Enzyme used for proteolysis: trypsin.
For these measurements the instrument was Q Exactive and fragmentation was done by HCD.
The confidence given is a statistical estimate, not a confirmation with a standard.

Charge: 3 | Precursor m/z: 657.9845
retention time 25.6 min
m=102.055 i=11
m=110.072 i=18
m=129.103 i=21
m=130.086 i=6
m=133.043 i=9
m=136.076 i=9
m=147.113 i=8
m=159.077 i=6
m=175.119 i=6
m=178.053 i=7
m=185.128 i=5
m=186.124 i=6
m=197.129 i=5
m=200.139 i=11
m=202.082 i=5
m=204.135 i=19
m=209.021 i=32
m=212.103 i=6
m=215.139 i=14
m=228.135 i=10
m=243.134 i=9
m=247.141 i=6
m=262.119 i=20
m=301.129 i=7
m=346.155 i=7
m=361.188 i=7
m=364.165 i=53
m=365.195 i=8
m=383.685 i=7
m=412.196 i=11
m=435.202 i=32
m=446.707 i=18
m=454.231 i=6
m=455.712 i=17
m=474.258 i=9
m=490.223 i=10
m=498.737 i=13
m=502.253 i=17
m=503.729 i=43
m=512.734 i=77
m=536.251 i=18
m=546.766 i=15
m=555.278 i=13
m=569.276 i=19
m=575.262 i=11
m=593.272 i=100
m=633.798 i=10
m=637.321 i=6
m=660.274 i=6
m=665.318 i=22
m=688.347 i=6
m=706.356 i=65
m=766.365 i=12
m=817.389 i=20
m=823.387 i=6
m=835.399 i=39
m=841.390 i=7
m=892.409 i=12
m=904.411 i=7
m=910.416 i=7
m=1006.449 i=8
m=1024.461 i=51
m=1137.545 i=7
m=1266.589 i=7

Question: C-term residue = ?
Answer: K, lysine.

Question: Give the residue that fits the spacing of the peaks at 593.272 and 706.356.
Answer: Peak-to-peak difference 113.084; matches leucine or isoleucine (L/I), residue mass 113.084.

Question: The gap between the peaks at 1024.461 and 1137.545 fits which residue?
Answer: Peak-to-peak difference 113.084; matches leucine or isoleucine (L/I), residue mass 113.084.

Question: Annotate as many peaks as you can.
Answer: 147.113 = y1; 204.135 = y2; 364.165 = y3; 435.202 = y4; 536.251 = y5; 593.272 = y6; 706.356 = y7; 835.399 = y8; 228.135 = b3; 365.195 = b4; 502.253 = b5; 665.318 = b6; 766.365 = b7; 383.685 = b7++; 823.387 = b8; 412.196 = b8++; 910.416 = b9; 455.712 = b9++; 1024.461 = b10; 512.734 = b10++; 1137.545 = b11; 569.276 = b11++; 1266.589 = b12; 633.798 = b12++; 129.103 = y1-H2O; 130.086 = y1-NH3; 186.124 = y2-H2O; 346.155 = y3-H2O; 575.262 = y6-H2O; 688.347 = y7-H2O; 817.389 = y8-H2O; 892.409 = b9-H2O; 446.707 = b9-H2O++; 1006.449 = b10-H2O; 503.729 = b10-H2O++; 904.411 = b18-H2O++; 200.139 = a3; 474.258 = a5; 637.321 = a6; 159.077 = int(TG); 202.082 = int(SN); 215.139 = int(IE-CO); 243.134 = int(IE); 301.129 = int(HY); 102.055 = immonium E; 110.072 = immonium H; 133.043 = immonium C(cam); 136.076 = immonium Y

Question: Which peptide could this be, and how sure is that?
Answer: AGVHHYTGSNIELGTAC[Carbamidomethyl]GK
Estimated confidence: secure

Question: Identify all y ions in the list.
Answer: y1, y2, y3, y4, y5, y6, y7 and y8.